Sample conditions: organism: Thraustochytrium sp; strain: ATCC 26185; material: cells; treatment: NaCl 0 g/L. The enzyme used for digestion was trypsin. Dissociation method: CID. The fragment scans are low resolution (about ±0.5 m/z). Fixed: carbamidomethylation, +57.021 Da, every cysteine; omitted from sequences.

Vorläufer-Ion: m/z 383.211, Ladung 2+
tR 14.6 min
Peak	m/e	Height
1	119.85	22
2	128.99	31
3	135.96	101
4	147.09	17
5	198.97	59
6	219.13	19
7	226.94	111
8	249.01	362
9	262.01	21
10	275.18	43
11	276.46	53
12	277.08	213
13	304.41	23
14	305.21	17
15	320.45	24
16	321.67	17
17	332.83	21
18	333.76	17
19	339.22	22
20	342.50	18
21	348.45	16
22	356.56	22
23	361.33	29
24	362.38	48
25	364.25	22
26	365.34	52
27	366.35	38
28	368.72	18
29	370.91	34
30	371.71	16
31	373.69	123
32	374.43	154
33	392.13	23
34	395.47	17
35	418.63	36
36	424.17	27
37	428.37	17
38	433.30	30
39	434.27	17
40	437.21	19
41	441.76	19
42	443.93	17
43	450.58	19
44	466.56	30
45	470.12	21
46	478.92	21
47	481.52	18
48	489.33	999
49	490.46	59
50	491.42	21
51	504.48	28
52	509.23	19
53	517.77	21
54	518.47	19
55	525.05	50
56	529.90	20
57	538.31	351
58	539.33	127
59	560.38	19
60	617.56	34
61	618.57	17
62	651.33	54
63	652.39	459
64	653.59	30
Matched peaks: 489.33 (y5+), 652.39 (y6+), 249.01 (a2+), 277.08 (b2+), 135.96 (imm(Y)), 490.46 (y5+ isotope), 275.18 (y3+), 364.25 (a3+)
Possible peptides:
* IYDVGAK: 95%
Modifications: none; Chemical formula: C35H56N8O11; Theoretical neutral mass: 764.4069 Da; Bonds covered: 3 of 6